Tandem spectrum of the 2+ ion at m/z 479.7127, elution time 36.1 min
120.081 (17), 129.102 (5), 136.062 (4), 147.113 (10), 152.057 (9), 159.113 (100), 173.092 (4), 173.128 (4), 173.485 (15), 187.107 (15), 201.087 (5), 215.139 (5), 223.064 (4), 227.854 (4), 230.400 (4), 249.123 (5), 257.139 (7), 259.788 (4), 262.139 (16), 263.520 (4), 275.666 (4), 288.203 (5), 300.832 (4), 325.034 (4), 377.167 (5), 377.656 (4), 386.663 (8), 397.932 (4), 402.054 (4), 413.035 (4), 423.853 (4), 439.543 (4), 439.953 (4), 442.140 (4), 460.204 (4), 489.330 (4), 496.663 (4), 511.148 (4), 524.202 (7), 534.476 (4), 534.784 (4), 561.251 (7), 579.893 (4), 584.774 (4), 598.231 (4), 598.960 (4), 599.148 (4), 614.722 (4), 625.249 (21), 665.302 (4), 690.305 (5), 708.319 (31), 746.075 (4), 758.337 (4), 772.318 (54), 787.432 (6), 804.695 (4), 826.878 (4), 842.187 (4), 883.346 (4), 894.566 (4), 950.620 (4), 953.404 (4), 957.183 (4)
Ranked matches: {"SVFTM(ox)DDK": 0.99}
Mods: oxidation on M5
Chemical formula: C40H63N9O16S
Calculated mass: 957.4113 Da
Share of listed intensity explained: 59%
Protein's organism: Chlamydomonas reinhardtii
Precursor neutral mass: 957.411 Da
Ions assigned: a2 159.113, y6 772.318, y6-64 708.319, y5 625.249, imm(F) 120.081, y2 262.139, b2 187.107, y1 147.113, y6(2+) 386.663, y4 524.202, y5-64 561.251, y3 377.167, int(FT) 249.123, y1-18 129.102, y4-64 460.204, y6-18(2+) 377.656

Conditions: The sample comes from Chlamydomonas reinhardtii. Recorded for this sample: material: soluble secretome of mating gametes; extract: SDS-PAGE gel slice, tryptic digest. Enzyme: trypsin. Source instrument: Orbitrap Fusion.